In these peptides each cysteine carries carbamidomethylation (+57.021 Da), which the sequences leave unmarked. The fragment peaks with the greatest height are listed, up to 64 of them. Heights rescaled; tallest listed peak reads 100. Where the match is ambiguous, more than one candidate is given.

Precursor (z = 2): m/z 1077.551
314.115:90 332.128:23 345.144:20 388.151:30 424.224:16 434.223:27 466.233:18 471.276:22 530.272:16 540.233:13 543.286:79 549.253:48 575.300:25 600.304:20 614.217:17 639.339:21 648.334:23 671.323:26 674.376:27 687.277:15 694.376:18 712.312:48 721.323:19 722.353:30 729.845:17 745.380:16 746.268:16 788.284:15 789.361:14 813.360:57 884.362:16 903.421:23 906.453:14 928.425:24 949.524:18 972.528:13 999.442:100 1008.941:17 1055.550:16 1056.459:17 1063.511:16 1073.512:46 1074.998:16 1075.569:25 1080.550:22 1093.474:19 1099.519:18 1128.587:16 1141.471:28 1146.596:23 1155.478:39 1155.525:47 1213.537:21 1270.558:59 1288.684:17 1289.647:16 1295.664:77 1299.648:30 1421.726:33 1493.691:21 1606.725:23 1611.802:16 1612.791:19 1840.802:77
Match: GTDALAAALAHLSGFSQPPSSR
Conf.: possible, 60%
Observed mass: 2153.087 Da
Peak labels:
543.286 → y5
1299.648 → y12
671.323 → b8
345.144 → b4
600.304 → b7
1611.802 → b17

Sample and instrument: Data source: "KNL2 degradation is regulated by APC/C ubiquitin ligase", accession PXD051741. The origin of the sample is Arabidopsis thaliana. Protein cleavage by trypsin. Acquisition instrument: maXis.